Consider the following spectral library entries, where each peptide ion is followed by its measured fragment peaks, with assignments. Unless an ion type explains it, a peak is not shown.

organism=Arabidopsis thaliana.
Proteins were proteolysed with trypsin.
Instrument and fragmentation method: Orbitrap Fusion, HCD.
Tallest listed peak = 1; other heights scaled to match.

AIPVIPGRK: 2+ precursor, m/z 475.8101
84.081; 0.02 immonium K-NH3
86.096; 0.19 immonium L/I
129.102; 0.03 y1-H2O
157.133; 0.37 a2
169.133; 0.50 internal PV-CO
185.128; 0.08 b2
197.128; 0.76 internal PV
229.147; 0.03 y4 2+
285.690; 0.05 y5 2+
310.212; 0.17 internal IPV
311.185; 0.02 internal PGR
343.211; 0.01 y3-NH3
381.249; 0.02 b4
383.751; 0.74 y7 2+
424.264; 0.02 internal IPGR
440.262; 0.05 y4-NH3
457.287; 1.00 y4
553.348; 0.02 y5-NH3
570.371; 0.59 y5
652.411; 0.01 y6-NH3
669.438; 0.20 y6
766.489; 0.47 y7
Probability correct: 99%

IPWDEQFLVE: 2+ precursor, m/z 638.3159
102.054; 0.06 immonium E
120.080; 0.38 immonium F
130.050; 0.08 y1-H2O
148.060; 0.64 y1
185.167; 0.06 internal LV-CO
213.159; 0.08 internal LV
247.129; 0.47 y2
284.139; 0.08 internal PW
399.164; 0.14 internal PWD
512.253; 0.10 b4
528.210; 0.22 internal PWDE
641.299; 0.10 b5
656.270; 0.24 internal PWDEQ
769.356; 0.47 b6
803.337; 0.36 internal PWDEQF
888.431; 0.21 a7
916.421; 1.00 b7
1001.513; 0.11 a8
1029.502; 0.16 b8
Probability correct: 99%

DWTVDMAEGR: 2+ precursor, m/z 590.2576
159.092; 0.06 immonium W
173.129; 0.09 internal TV-CO
175.119; 0.05 y1
183.113; 0.03 internal TV-H2O
201.123; 0.03 internal TV
232.140; 0.19 y2
247.075; 0.03 internal DM
274.119; 0.69 a2
284.103; 0.18 b2-H2O
302.114; 0.36 b2
316.151; 0.03 internal TVD
361.183; 0.06 y3
385.151; 0.19 b3-H2O
403.162; 0.10 b3
430.699; 0.05 y8-H2O 2+
432.220; 0.13 y4
484.222; 0.03 b4-H2O
563.260; 0.52 y5
661.258; 0.04 y6-NH3
678.286; 0.90 y6
777.353; 0.58 y7
860.392; 0.04 y8-H2O
878.400; 1.00 y8
Probability correct: 99%

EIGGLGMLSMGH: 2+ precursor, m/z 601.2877
86.096; 0.25 immonium L/I
110.071; 0.06 immonium H
156.077; 0.37 y1
201.124; 0.10 internal LS
213.098; 0.41 y2
215.139; 1.00 a2
225.124; 0.17 b2-H2O
228.134; 0.08 internal IGG
243.134; 0.11 b2
282.145; 0.23 b3-H2O
339.166; 0.28 b4-H2O
344.138; 0.18 y3
357.176; 0.07 b4
431.171; 0.32 y4
452.250; 0.06 b5-H2O
509.272; 0.13 b6-H2O
544.255; 0.21 y5
675.293; 0.07 y6
732.315; 0.33 y7
959.439; 0.11 y10
Probability correct: 99%

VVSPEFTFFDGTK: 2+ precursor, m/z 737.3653
120.080; 0.29 immonium F
130.085; 0.20 y1-NH3
157.097; 0.29 internal SP-CO
171.149; 1.00 a2
185.092; 0.41 internal SP
199.109; 0.24 internal PE-CO
199.144; 0.58 b2
227.104; 0.43 internal PE
305.183; 0.50 y3
374.171; 0.30 internal PEF
567.282; 0.58 y5
594.785; 0.69 y10 2+
714.346; 0.48 y6
815.396; 0.66 y7
962.463; 0.76 y8
1091.505; 0.78 y9
1188.547; 0.62 y10
1275.592; 0.82 y11
Probability correct: 99%

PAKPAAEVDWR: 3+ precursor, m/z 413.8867
141.102; 0.08 a2
158.092; 0.05 y1-NH3
159.091; 0.06 immonium W
169.097; 0.12 b2
175.119; 0.27 y1
297.192; 0.09 b3
344.172; 0.06 y2-NH3
361.199; 1.00 y2
369.179; 0.06 internal PAAE
476.226; 0.24 y3
575.295; 0.13 y4
704.337; 0.10 y5
775.375; 0.08 y6
Probability correct: 99%